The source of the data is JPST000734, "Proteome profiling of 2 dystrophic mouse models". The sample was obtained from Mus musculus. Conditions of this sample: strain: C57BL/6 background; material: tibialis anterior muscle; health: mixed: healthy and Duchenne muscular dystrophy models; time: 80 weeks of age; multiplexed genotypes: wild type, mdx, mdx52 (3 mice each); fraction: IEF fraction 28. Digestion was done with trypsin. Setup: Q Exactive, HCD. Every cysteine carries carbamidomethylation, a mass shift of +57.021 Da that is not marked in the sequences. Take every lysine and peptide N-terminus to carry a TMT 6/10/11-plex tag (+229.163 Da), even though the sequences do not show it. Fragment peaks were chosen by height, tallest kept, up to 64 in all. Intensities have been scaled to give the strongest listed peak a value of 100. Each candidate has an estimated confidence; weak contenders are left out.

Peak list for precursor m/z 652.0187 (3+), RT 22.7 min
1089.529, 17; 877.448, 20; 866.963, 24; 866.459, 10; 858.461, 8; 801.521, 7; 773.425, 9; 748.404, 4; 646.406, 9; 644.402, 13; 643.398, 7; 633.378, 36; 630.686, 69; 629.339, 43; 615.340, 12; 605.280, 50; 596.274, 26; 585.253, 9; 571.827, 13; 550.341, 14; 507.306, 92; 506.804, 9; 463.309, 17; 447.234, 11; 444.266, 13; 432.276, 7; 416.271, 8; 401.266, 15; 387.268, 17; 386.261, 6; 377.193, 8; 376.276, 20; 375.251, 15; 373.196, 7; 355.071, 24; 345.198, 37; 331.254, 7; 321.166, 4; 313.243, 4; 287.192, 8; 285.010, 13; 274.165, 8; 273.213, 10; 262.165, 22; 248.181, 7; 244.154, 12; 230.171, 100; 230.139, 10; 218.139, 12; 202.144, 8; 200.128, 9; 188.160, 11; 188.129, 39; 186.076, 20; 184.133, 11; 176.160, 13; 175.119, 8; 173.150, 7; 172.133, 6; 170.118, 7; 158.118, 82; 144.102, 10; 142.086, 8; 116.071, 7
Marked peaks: 230.171 is cleaved tag; 345.198 is b1; 376.276 is y1; 401.266 is b3²⁺; 416.271 is a2; 444.266 is b2; 463.309 is y2; 507.306 is b5²⁺; 550.341 is y3; 571.827 is b6²⁺; 629.339 is b7²⁺; 630.686 is parent-CH4SO³⁺; 633.378 is y4-CH4SO; 748.404 is y5-CH4SO; 801.521 is b3; 877.448 is y6-CH4SO; 1089.529 is y8-CH4SO
Top candidate: DVKPDEDM(ox)SSK (very high)
Molecular formula: C74[13C]12H143N16[15N]3O29S
Error: +0.5 ppm
Residues whose order the peaks leave open: P4-D5